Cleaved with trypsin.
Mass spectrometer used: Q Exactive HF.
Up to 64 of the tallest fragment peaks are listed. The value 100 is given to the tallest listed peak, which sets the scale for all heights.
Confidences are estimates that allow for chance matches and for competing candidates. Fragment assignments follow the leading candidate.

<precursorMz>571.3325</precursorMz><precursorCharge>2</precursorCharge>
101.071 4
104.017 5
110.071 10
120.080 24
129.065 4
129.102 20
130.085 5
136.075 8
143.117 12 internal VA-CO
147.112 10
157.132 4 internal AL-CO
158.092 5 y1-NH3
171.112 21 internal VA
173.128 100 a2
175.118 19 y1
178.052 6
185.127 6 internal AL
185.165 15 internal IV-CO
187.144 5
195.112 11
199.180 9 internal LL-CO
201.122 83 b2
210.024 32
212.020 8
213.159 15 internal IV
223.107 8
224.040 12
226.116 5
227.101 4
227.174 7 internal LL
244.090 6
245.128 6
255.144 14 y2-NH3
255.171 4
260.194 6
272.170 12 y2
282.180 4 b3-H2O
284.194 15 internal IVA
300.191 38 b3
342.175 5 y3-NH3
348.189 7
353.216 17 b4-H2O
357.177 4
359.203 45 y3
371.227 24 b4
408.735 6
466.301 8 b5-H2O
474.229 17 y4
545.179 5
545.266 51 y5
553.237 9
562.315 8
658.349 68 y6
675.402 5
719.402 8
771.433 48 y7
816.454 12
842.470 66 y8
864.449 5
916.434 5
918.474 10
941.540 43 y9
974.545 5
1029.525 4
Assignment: SIVALLADSPR (0.99)
Mods: none
Molecular formula: C50H88N14O16
Monoisotopic mass: 1140.6503 Da
Mass error: +0.2 ppm
Share of listed intensity explained: 72%
Cleavages seen: 9 of 10
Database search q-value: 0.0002
Precursor neutral mass: 1140.650 Da
Order taken from the database: S1-I2